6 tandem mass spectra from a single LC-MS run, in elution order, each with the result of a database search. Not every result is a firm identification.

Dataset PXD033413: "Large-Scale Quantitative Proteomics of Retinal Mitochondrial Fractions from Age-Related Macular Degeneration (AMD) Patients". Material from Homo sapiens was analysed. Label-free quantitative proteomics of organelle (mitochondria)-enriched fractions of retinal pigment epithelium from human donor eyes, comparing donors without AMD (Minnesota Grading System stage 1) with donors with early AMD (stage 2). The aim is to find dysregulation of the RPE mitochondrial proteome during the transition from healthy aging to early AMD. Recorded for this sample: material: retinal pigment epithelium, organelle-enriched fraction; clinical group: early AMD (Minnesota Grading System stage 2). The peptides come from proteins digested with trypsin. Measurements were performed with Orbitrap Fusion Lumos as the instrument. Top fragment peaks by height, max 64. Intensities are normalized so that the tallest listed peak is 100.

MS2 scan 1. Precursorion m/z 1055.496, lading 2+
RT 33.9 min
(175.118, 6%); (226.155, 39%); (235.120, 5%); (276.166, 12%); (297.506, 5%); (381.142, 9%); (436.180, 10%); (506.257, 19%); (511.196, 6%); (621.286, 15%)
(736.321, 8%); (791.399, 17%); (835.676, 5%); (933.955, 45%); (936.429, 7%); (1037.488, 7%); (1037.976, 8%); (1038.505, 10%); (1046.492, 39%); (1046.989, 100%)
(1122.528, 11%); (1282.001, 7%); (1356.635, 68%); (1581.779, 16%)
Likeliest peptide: QDGPMPKPHSVSLN(deam)DTETR
Est. probability: 0.99
Competing matches: none found
Peak labels:
  175.118 y1
  226.155 int(PK)
  235.120 int(PH)
  276.166 y2
  381.142 b4-NH3
  506.257 y4
  511.196 b5-H2O
  621.286 y5
  736.321 y6
  791.399 y14++
  933.955 y17++
  936.429 y8
  1046.492 p-H2O++
  1046.989 p-NH3++
  1122.528 y10
  1356.635 y12
  1581.779 y14

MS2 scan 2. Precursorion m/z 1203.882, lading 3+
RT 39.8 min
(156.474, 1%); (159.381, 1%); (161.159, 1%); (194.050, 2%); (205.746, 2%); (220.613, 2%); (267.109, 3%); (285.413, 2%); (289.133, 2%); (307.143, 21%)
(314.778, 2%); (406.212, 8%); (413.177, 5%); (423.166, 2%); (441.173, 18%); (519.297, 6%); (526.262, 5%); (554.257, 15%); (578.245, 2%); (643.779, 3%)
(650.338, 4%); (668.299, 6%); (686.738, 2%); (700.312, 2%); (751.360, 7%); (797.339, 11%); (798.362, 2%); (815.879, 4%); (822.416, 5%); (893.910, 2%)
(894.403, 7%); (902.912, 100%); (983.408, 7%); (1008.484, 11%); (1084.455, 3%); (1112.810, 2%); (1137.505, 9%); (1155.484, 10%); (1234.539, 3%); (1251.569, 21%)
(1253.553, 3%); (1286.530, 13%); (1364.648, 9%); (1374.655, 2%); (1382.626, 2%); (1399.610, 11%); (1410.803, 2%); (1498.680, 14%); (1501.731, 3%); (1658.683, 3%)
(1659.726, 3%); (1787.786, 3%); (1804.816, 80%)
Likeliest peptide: KYSSSVSEQDSGLDGM(ox)PGSPPPSQPDPEHLDKPK
Est. probability: 0.55
Competing matches: something unlisted (confidence 0.45)
Peak labels:
  1659.726 y32++

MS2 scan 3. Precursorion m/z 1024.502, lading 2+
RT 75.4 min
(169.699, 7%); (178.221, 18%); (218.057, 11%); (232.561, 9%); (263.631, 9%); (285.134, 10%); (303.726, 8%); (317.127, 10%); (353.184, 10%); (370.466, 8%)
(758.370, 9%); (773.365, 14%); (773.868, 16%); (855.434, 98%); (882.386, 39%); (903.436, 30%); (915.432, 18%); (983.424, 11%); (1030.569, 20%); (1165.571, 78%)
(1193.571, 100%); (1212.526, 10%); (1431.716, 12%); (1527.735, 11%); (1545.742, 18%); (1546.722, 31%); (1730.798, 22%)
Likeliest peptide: RQPC(cam)AGPDTPIPPASHFSL
Est. probability: 0.90
Competing matches: none found
Peptide ends: one end was not made by the enzyme
Peak labels:
  285.134 int(HF)
  758.370 y7
  773.365 b15++
  773.868 b15++ 13C
  855.434 y8
  882.386 b8
  915.432 b17++
  983.424 b9
  1165.571 a11
  1193.571 b11
  1527.735 b15-H2O
  1545.742 b15

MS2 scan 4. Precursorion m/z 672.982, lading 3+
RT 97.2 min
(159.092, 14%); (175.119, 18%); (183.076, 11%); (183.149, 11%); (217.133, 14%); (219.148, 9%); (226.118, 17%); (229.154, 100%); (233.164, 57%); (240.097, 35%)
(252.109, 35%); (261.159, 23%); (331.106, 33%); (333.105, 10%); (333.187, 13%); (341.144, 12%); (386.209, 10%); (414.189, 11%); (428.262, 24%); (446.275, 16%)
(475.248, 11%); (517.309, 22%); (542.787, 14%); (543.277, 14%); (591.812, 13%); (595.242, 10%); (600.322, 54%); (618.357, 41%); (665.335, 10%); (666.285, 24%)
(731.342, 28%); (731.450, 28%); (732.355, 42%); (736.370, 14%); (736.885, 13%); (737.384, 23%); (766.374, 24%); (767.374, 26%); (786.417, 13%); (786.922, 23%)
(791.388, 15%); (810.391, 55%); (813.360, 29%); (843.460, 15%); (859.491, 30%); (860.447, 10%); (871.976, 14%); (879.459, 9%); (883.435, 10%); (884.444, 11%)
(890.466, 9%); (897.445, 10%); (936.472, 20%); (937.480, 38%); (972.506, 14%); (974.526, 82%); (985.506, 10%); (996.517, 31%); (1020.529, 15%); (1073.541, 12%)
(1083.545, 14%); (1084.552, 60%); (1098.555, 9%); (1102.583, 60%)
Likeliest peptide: GGHIN(deam)DAFMTEDERLTPL
Est. probability: 0.85
Competing matches: something unlisted (confidence 0.15)
Peak labels:
  229.154 y2
  252.109 b3
  595.242 b6
  666.285 b7
  813.360 b8
  843.460 y7
  883.435 y15++
  972.506 y8
  1073.541 y9

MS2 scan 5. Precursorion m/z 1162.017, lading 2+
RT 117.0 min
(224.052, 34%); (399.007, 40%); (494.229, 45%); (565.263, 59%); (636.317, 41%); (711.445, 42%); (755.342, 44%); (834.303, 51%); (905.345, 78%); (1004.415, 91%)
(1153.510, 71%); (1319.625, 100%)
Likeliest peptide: C(cam)FFHQ(-nh3)MAVEQGQAGLAAMDTK
Est. probability: 0.35
Competing matches: something unlisted (confidence 0.65)
Peak labels:
  494.229 y4
  565.263 y5
  834.303 b6
  905.345 b7
  1004.415 b8
  1153.510 p-NH3++
  1319.625 y13

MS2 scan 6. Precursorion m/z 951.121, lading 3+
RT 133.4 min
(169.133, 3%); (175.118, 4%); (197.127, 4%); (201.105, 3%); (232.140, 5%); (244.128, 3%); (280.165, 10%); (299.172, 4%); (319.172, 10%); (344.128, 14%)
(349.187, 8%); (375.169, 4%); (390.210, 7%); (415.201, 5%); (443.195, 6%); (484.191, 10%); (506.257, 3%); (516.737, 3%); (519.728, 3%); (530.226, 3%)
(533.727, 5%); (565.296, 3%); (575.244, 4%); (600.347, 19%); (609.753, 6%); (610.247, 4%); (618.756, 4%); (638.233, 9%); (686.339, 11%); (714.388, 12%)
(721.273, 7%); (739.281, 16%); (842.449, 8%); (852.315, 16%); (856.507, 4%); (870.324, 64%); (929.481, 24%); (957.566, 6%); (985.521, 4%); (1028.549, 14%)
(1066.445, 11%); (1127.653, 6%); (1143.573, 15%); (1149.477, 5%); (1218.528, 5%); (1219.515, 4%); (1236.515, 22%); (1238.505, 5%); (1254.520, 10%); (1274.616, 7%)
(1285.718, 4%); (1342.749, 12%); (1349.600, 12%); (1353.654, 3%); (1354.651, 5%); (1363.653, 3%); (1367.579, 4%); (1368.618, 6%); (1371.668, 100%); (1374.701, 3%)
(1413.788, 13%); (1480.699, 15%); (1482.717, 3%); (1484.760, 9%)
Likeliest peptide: C(pyrocam)QTHQTMPVTSILPMDVSQNPLASGR
Est. probability: 0.70
Competing matches: something unlisted (confidence 0.30)
Peak labels:
  169.133 int(PV-CO)
  175.118 y1
  197.127 int(PV)
  232.140 y2
  319.172 y3
  344.128 int(PMD)
  349.187 y7-NH3++
  390.210 y4
  443.195 int(PMDV)
  484.191 b8++
  530.226 int(PMDVS)
  533.727 b9++
  575.244 b10-H2O++
  600.347 y6
  618.756 b11-H2O++
  638.233 b5
  686.339 y13++
  714.388 y7
  721.273 b6-H2O
  739.281 b6
  842.449 y8
  852.315 b7-H2O
  870.324 b7
  929.481 y9
  1028.549 y10
  1066.445 b9
  1143.573 y11
  1149.477 b10-H2O
  1236.515 b11-H2O
  1254.520 b11
  1274.616 y12
  1349.600 b12-H2O
  1353.654 y13-H2O
  1354.651 y13-H2O 13C
  1371.668 y13
  1480.699 b13
  1484.760 y14